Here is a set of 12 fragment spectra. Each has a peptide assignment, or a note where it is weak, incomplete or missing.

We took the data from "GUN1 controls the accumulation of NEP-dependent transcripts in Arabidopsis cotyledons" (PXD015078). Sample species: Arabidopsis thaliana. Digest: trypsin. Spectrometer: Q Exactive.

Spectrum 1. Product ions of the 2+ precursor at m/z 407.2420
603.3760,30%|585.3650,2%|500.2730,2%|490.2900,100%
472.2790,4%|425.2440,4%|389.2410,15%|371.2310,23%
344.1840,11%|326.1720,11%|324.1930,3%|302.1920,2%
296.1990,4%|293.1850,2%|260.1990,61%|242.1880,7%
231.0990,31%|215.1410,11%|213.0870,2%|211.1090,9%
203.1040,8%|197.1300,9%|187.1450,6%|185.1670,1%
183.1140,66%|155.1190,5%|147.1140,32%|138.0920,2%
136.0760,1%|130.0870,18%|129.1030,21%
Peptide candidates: {"(pyro)-EVITELK": "possible", "(pyro)-EVLTELK": "unlikely"}
Fragment matches for the first candidate:
490.2900  y4
183.1140  a2
260.1990  y2
147.1140  y1
231.0990  TE internal
603.3760  y5
371.2310  y3-H2O
129.1030  y1-H2O
130.0870  y1-NH3
389.2410  y3
344.1840  ITE internal
326.1720  ITE-H2O internal
215.1410  IT internal
197.1300  IT-H2O internal
211.1090  b2
203.1040  TE-CO internal
242.1880  y2-H2O
187.1450  IT-CO internal
425.2440  b4
296.1990  a3
472.2790  y4-H2O
324.1930  b3
585.3650  y5-H2O
213.0870  TE-H2O internal
302.1920  y5(2+)
293.1850  y5-H2O(2+)

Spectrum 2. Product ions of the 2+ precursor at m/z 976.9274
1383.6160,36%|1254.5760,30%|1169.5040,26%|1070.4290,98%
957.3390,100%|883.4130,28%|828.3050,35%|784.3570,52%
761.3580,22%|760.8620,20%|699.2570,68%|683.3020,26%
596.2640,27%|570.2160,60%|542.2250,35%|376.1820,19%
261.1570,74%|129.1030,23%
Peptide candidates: {"C(pyrocam)FAAHEEEIVTSGYDNK": "likely"}
Fragment matches:
957.3390  b8
1070.4290  b9
261.1570  y2
699.2570  b6
570.2160  b5
784.3570  y7
1383.6160  y12
828.3050  b7
1254.5760  y11
883.4130  y8
596.2640  y5
1169.5040  b10
683.3020  y6
129.1030  y1-H2O
761.3580  y13(2+)+i
760.8620  y13(2+)
376.1820  y3

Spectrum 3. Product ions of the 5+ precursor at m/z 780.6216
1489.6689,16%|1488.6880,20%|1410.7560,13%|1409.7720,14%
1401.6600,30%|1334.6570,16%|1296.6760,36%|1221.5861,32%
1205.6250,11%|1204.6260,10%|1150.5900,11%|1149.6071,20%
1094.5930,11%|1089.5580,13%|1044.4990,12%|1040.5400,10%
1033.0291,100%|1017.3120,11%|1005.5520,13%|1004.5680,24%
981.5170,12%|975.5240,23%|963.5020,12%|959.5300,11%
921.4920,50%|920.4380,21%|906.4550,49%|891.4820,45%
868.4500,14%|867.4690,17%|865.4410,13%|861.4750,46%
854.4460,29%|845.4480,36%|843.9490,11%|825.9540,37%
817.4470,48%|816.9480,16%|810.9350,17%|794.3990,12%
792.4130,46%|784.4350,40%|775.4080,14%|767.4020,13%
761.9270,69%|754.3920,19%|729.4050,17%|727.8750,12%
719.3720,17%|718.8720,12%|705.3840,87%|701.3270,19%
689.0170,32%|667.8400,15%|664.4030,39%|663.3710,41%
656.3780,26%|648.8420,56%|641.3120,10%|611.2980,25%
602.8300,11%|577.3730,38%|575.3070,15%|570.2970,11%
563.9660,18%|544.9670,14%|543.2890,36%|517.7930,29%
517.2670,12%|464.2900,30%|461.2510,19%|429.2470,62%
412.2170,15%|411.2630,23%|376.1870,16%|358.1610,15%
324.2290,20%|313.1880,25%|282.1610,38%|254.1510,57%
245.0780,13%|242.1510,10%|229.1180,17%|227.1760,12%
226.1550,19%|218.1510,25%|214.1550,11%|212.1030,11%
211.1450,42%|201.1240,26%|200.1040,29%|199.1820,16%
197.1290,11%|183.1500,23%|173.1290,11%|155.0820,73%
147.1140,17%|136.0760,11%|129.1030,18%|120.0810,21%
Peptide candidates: {"PGVPLISPPPHHDIYSIEDLAQLIFDLHQINPNAK": "confident"}
Matched intensity: 68%; Backbone bonds with an ion: 24 of 34; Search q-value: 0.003; Residues the ladder does not order: P1-G2, P4-L5, P8-I14, I17-E18, P32-N33
Fragment matches:
1033.0291  b19(2+)
705.3840  y12(2+)
155.0820  b2
761.9270  y13(2+)
429.2470  y4
254.1510  b3
648.8420  y11(2+)
921.4920  y8
817.4470  y14-NH3(2+)
861.4750  y15(2+)
211.1450  PL internal
784.4350  y7
664.4030  b7
577.3730  b6
825.9540  y14(2+)
1296.6760  y11
543.2890  y5
845.4480  b16-H2O(2+)
689.0170  b19(3+)
464.2900  b5
854.4460  b16(2+)
200.1040  AQ internal
517.7930  y9(2+)
656.3780  y6
201.1240  y2-NH3
313.1880  LAQ internal
218.1510  y2
411.2630  PLIS internal
975.5240  b18(2+)
183.1500  PL-CO internal
120.0810  F immonium
324.2290  PLI internal
1149.6071  y10
461.2510  y8(2+)
226.1550  a3
129.1030  y1-H2O
810.9350  b15(2+)
147.1140  y1
729.4050  b14(2+)
229.1180  DI internal
199.1820  LI-CO internal
376.1870  IFD internal
816.9480  y14-H2O(2+)
575.3070  y10(2+)
412.2170  y4-NH3
358.1610  IED internal
1409.7720  y12
1089.5580  b20(2+)
767.4020  y7-NH3
245.0780  ED internal
227.1760  LI internal
197.1290  VP internal
212.1030  NP internal
136.0760  Y immonium
214.1550  QL-CO internal
242.1510  QL internal

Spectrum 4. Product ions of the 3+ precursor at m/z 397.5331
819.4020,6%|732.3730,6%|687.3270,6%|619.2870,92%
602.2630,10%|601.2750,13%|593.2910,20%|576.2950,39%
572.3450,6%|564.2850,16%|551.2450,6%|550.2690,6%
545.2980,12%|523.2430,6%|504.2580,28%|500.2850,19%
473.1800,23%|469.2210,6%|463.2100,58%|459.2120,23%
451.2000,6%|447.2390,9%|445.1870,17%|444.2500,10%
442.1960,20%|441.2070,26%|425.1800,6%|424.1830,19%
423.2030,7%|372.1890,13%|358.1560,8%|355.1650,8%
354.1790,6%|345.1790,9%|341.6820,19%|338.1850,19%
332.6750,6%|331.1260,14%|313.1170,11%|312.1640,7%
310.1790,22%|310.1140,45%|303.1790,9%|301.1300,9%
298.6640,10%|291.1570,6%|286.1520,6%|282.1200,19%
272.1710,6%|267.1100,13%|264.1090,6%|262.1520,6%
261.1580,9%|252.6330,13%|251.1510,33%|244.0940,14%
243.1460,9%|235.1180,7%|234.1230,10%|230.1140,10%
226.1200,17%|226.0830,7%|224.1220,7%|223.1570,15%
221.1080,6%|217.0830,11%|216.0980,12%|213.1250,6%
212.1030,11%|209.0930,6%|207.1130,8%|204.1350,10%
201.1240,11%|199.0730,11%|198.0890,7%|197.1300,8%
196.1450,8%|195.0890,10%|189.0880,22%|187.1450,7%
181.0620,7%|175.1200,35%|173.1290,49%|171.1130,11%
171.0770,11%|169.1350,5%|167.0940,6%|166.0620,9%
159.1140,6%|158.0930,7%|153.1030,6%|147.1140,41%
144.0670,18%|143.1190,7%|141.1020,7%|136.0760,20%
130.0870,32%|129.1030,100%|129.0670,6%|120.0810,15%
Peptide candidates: {"KNESIN(deam)GHYK": "confident"}
Matched intensity: 41%; Backbone bonds with an ion: 8 of 9; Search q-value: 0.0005; Residues the ladder does not order: K1-N2
Fragment matches:
129.1030  y1-H2O
619.2870  y5
310.1140  N(deam)GH internal
147.1140  y1
130.0870  y1-NH3
504.2580  y4
441.2070  b8(2+)
473.1800  N(deam)GHY internal
310.1790  y2
442.1960  b4-NH3
136.0760  Y immonium
226.1200  b2-NH3
331.1260  NES internal
372.1890  b3
252.6330  y4(2+)
313.1170  NES-H2O internal
230.1140  b4(2+)
602.2630  y5-NH3
243.1460  b2
447.2390  y3
355.1650  b3-NH3
423.2030  IN(deam)GH internal
224.1220  y3(2+)
732.3730  y6
221.1080  b4-H2O(2+)
523.2430  y9-NH3(2+)
819.4020  y7
354.1790  b3-H2O
687.3270  b6

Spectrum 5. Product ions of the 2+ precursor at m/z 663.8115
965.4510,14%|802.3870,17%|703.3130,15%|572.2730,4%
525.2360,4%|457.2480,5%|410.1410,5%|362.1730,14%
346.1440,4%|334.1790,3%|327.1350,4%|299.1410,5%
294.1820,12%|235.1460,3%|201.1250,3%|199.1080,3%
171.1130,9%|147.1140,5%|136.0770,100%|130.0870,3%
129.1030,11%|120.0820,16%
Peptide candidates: {"(fo)-GIYYVMDYFK": "probable"}
Matched intensity: 98%; Backbone bonds with an ion: 8 of 9; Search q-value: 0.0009; Residues the ladder does not order: G1-I2
Fragment matches:
136.0770  Y immonium
802.3870  y6
120.0820  F immonium
703.3130  y5
362.1730  b3
965.4510  y7
294.1820  y2
129.1030  y1-H2O
171.1130  a2
410.1410  MDY internal
299.1410  YY-CO internal
457.2480  y3
147.1140  y1
346.1440  VMD internal
572.2730  y4
525.2360  b4
327.1350  YY internal
130.0870  y1-NH3
199.1080  b2
334.1790  a3

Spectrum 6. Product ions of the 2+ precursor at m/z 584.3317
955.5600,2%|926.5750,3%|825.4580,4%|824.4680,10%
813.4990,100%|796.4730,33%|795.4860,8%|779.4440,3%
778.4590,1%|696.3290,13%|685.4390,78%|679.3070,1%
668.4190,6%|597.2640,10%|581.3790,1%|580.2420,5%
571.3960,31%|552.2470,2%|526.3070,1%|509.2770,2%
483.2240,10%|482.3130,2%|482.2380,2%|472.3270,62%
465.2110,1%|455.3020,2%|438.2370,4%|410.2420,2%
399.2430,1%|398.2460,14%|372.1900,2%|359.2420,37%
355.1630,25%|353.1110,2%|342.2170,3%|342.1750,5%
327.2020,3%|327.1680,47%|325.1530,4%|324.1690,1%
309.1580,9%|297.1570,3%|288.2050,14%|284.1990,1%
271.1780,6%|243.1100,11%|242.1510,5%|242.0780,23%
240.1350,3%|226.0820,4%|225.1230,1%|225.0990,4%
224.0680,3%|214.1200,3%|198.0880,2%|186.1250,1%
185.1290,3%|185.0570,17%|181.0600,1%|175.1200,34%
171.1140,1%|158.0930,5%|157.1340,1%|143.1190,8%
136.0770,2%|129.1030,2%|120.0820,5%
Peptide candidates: {"SN(-nh3)GIQNVLALR": "likely"}
Fragment matches:
813.4990  y7
685.4390  y6
472.3270  y4
327.1680  a4
359.2420  y3
175.1200  y1
796.4730  y7-NH3
571.3960  y5
355.1630  b4
242.0780  b3
185.0570  b2
288.2050  y2
696.3290  b7
243.1100  QN internal
483.2240  b5
597.2640  b6
143.1190  GI-CO internal
271.1780  y2-NH3
668.4190  y6-NH3
580.2420  b6-NH3
158.0930  y1-NH3
242.1510  IQ internal
185.1290  LA internal
342.2170  y3-NH3
224.0680  b3-H2O
926.5750  y8
214.1200  NV internal
327.2020  NVL internal
455.3020  y4-NH3
186.1250  NV-CO internal
157.1340  LA-CO internal
284.1990  VLA internal
465.2110  b5-H2O
171.1140  GI internal
679.3070  b7-NH3

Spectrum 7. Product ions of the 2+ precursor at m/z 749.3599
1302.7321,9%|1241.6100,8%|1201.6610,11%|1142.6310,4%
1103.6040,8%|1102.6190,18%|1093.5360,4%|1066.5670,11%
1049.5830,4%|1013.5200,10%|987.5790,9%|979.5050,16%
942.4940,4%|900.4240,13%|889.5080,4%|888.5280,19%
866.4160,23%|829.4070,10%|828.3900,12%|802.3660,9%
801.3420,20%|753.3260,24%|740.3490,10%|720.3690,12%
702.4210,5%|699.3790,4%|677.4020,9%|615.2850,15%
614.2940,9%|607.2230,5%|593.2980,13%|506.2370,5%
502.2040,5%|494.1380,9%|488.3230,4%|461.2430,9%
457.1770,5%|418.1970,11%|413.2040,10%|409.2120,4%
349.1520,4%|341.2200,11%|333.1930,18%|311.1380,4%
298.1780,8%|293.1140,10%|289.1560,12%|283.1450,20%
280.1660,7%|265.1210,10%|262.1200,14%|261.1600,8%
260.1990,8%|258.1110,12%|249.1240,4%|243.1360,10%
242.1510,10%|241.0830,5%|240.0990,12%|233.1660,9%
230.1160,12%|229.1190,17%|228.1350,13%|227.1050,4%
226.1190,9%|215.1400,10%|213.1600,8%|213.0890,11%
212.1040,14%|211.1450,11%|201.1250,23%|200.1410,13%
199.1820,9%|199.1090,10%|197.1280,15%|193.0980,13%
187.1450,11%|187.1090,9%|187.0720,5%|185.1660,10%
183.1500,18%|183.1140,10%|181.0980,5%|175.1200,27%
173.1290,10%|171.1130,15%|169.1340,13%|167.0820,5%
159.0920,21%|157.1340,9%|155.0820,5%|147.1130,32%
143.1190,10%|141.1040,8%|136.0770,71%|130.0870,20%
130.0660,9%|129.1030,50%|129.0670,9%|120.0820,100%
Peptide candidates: {"QEFNLLC(cam)DW(diox)IK": "probable"}
Matched intensity: 34%; Backbone bonds with an ion: 8 of 10; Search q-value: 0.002; Residues the ladder does not order: Q1-E2, D8-W9
Fragment matches:
120.0820  F immonium
129.1030  y1-H2O
147.1130  y1
753.3260  y5
866.4160  y6
159.0920  W immonium
130.0870  y1-NH3
979.5050  y7
615.2850  b5-NH3
593.2980  y4
258.1110  b2
230.1160  a2
240.0990  b2-H2O
341.2200  NLL internal
740.3490  precursor-H2O(2+)
614.2940  b5-H2O
494.1380  C(cam)DW(diox) internal
461.2430  y3-NH3
260.1990  y2
607.2230  LC(cam)DW(diox) internal
502.2040  b4-NH3
241.0830  b2-NH3
1093.5360  y8

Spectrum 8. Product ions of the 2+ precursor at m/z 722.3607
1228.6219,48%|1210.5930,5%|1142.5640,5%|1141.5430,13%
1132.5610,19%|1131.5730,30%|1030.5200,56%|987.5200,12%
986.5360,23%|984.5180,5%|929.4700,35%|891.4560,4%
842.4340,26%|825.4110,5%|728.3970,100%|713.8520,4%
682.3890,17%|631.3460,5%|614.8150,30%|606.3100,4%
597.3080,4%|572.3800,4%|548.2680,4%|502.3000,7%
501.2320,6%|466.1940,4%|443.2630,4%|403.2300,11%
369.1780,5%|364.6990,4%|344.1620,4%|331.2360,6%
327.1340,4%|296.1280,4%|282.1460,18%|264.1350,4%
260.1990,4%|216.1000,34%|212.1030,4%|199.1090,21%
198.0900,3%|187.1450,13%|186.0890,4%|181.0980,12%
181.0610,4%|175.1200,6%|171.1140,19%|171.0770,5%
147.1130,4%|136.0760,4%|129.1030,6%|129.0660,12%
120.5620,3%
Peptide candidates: {"TNPTTSNPEVS(fo)IR": "probable"}
Matched intensity: 69%; Backbone bonds with an ion: 10 of 12; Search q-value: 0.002; Residues the ladder does not order: T1-N2, S11-I12
Fragment matches:
728.3970  y6
1030.5200  y9
1228.6219  y11
929.4700  y8
216.1000  b2
614.8150  y11(2+)
1131.5730  y10
842.4340  y7
199.1090  PT internal
171.1140  PT-CO internal
181.0980  PT-H2O internal
403.2300  y3
502.3000  y4
175.1200  y1
501.2320  PTTSN internal
1210.5930  y11-H2O
631.3460  y5
825.4110  y7-NH3
713.8520  precursor-NH3(2+)
296.1280  b3-NH3
364.6990  y6(2+)
212.1030  NP internal
606.3100  y11-NH3(2+)
198.0900  b2-H2O

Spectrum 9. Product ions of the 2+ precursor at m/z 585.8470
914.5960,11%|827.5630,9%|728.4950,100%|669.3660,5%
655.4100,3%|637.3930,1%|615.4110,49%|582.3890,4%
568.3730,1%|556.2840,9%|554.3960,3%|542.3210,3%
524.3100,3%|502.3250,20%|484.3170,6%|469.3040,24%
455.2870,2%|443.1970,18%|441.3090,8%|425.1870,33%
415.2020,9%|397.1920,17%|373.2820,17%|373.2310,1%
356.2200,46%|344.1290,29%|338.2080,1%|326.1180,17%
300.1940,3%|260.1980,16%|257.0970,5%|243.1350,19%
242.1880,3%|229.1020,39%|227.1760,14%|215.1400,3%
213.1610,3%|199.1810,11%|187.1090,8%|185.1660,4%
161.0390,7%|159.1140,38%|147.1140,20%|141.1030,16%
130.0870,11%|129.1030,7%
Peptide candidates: {"C(pyrocam)ISVLLELIK": "likely"}
Fragment matches:
728.4950  y6
615.4110  y5
356.2200  LLE internal
229.1020  a2
159.1140  SV-CO internal
425.1870  b4-H2O
344.1290  b3
469.3040  LLEL internal
147.1140  y1
502.3250  y4
243.1350  LE internal
443.1970  b4
326.1180  b3-H2O
373.2820  y3
260.1980  y2
227.1760  LL internal
130.0870  y1-NH3
914.5960  y8
199.1810  LL-CO internal
556.2840  b5
415.2020  a4
827.5630  y7
187.1090  SV internal
129.1030  y1-H2O
484.3170  y4-H2O
257.0970  b2
669.3660  b6
185.1660  VL-CO internal
300.1940  ISV internal
215.1400  LE-CO internal
242.1880  y2-H2O
213.1610  VL internal
455.2870  VLLE internal
338.2080  LLE-H2O internal

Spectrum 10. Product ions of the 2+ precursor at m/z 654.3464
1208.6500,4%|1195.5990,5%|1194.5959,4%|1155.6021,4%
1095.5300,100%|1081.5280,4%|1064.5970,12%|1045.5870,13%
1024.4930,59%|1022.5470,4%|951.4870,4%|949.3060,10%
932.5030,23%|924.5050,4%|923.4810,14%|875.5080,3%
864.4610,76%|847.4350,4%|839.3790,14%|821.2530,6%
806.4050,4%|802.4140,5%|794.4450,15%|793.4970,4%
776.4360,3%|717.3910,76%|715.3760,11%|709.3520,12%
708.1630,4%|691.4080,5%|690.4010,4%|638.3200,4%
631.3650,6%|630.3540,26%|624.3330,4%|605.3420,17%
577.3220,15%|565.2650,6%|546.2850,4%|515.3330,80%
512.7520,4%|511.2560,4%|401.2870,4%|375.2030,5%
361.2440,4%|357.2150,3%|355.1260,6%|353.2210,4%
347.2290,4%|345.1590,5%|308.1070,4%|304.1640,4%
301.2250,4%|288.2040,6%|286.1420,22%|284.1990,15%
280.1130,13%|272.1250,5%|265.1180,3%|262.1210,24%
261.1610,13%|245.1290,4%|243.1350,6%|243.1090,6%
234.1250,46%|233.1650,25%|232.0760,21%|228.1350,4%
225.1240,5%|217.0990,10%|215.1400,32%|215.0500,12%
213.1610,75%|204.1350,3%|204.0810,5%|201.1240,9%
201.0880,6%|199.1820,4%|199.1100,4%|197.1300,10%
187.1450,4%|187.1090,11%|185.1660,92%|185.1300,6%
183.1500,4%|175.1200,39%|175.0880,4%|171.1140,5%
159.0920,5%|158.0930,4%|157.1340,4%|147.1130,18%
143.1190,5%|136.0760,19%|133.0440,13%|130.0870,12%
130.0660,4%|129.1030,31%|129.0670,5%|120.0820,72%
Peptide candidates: {"VLAC(cam)FSN(deam)NLLR": "confident"}
Matched intensity: 55%; Backbone bonds with an ion: 9 of 10; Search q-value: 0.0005; Residues the ladder does not order: V1-L2
Fragment matches:
1095.5300  y9
185.1660  a2
515.3330  y4
717.3910  y6
864.4610  y7
213.1610  b2
120.0820  F immonium
1024.4930  y8
175.1200  y1
630.3540  y5
232.0760  AC(cam) internal
284.1990  b3
280.1130  C(cam)F-CO internal
133.0440  C(cam) immonium
288.2040  y2
185.1300  LA internal
345.1590  LAC(cam) internal
204.0810  AC(cam)-CO internal
401.2870  y3
847.4350  y7-NH3
308.1070  C(cam)F internal
158.0930  y1-NH3
512.7520  y8(2+)
157.1340  LA-CO internal
228.1350  NL internal

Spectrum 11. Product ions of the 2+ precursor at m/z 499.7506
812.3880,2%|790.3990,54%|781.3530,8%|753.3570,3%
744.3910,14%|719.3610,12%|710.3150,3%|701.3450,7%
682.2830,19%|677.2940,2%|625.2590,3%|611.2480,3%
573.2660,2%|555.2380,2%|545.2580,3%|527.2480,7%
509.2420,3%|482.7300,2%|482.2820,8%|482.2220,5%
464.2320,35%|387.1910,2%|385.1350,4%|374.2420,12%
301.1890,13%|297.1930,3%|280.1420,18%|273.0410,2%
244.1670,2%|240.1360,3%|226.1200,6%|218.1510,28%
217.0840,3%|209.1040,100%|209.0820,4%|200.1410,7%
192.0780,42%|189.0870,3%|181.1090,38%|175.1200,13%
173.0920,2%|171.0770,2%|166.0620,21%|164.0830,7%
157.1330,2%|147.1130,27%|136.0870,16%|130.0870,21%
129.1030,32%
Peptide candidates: {"AHAS(fo)TEGVAK": "likely", "AHAST(fo)EGVAK": "unlikely"}
Fragment matches for the first candidate:
209.1040  b2
790.3990  y8
181.1090  a2
464.2320  y9(2+)
129.1030  y1-H2O
218.1510  y2
147.1130  y1
130.0870  y1-NH3
682.2830  b7
280.1420  b3
374.2420  y4
719.3610  y7
781.3530  b8
200.1410  y2-H2O
701.3450  y7-H2O
189.0870  S(fo)T-CO internal
753.3570  a8
625.2590  b6
217.0840  S(fo)T internal
387.1910  y8-NH3(2+)

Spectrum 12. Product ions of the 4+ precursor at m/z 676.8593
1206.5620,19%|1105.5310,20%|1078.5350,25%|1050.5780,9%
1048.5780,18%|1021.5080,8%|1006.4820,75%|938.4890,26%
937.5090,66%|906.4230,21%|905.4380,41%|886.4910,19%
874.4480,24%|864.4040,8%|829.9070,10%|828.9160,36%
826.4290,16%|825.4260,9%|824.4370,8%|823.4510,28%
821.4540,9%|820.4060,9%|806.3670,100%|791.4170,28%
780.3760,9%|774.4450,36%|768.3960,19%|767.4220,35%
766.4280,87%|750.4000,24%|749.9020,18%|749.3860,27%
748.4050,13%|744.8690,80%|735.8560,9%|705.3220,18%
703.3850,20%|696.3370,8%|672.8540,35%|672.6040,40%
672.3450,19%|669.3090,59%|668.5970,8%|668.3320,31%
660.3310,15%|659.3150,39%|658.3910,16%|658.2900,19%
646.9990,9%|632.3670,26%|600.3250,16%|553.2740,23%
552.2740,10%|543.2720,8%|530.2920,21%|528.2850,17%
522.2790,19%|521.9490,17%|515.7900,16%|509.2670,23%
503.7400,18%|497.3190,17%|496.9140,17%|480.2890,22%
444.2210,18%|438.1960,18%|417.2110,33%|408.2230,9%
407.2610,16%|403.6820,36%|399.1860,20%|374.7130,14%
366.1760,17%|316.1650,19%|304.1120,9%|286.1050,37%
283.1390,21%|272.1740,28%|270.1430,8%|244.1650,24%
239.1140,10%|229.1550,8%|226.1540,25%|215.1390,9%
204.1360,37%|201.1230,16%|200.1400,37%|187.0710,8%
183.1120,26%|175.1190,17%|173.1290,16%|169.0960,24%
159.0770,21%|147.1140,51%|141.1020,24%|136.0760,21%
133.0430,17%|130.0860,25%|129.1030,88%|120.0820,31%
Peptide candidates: {"QVIRPGN(deam)GPKPAPGQTVTVHC(cam)TGFGK": "probable"}
Matched intensity: 63%; Backbone bonds with an ion: 18 of 25; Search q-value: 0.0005; Residues the ladder does not order: Q1-V2, I3-R4, P5-N7, P9-K10, G14-Q15, G23-F24
Fragment matches:
806.3670  y7
129.1030  y1-H2O
766.4280  b7
744.8690  y14(2+)
1006.4820  y9
669.3090  y6
147.1140  y1
905.4380  y8
672.6040  precursor-NH3(4+)
659.3150  y12-NH3(2+)
200.1400  a2
204.1360  y2
828.9160  y16(2+)
403.6820  y7(2+)
672.8540  precursor-NH3(4+)+i
120.0820  F immonium
823.4510  b8
791.4170  b16-H2O(2+)
749.3860  b7-NH3
183.1120  TV-H2O internal
226.1540  PK internal
130.0860  y1-NH3
141.1020  PA-CO internal
750.4000  b15(2+)+i
169.0960  PA internal
553.2740  y10(2+)
509.2670  y5
480.2890  b4-NH3
159.0770  TG internal
283.1390  PGQ internal
1105.5310  y10
672.3450  precursor-H2O(4+)
749.9020  b15(2+)
1048.5780  b10
503.7400  y9(2+)
444.2210  y8-H2O(2+)
496.9140  y14(3+)
133.0430  C(cam) immonium
497.3190  b4
201.1230  TV internal
173.1290  TV-CO internal
826.4290  y24(3+)
600.3250  b12-NH3(2+)
515.7900  b10-H2O(2+)
374.7130  b7-H2O(2+)
748.4050  b7-H2O
552.2740  PGN(deam)GPK internal
408.2230  y4
735.8560  y14-H2O(2+)
646.9990  y19(3+)
820.4060  y16-NH3(2+)
780.3760  y15(2+)
696.3370  y13(2+)